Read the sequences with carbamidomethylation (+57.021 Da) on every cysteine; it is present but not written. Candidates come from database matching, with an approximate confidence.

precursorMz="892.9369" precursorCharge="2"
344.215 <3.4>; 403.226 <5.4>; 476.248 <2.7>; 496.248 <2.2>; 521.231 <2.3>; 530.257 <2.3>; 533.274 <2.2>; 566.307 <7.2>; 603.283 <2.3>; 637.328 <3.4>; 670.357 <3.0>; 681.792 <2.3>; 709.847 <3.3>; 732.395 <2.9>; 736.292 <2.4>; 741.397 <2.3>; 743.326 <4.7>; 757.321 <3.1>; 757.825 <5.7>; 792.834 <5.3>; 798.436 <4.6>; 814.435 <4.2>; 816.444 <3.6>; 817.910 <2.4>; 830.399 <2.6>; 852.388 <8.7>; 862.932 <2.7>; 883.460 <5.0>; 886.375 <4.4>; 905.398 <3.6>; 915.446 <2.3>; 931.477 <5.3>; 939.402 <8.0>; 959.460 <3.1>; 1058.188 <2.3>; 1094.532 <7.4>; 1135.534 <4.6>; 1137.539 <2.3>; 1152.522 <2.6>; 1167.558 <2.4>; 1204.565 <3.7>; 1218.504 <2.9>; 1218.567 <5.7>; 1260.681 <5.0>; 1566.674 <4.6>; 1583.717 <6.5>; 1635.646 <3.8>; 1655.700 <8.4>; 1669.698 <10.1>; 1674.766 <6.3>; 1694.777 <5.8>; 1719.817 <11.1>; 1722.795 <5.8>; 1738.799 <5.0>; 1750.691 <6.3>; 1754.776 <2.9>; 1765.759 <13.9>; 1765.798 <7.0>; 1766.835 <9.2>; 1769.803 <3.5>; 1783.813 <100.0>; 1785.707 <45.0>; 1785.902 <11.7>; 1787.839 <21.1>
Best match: SQVTFQYDDGKIVGID
Assignment confidence: more likely than not, 70%
Other contenders: none of these [less likely, 30%]
Precursor neutral mass: 1783.859 Da
Peaks accounted for:
403.226,y4
816.444,y8
931.477,y9
1094.532,y10
798.436,y8-H2O
1204.565,y11-H2O
603.283,y11-NH3++
817.910,b15-NH3++

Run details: Species in the dataset: Saccharomyces cerevisiae and Escherichia coli str. K-12 substr. W3110. The study develops a workflow to enrich newly synthesised proteins labelled by BONCAT (azidohomoalanine) using click chemistry and streptavidin affinity capture for metaproteomics. It was tested on a mixture of AHA-labelled E. coli shifted from glucose to lactose and unlabelled yeast. It was then applied to a laboratory biogas reactor community shifted from glucose to ethanol. Sample conditions: extract: newly synthesised protein eluate (amino acid-blocked streptavidin beads). Protease for the digest: trypsin. Note that the instrument was Bruker Daltonics timsTOF series.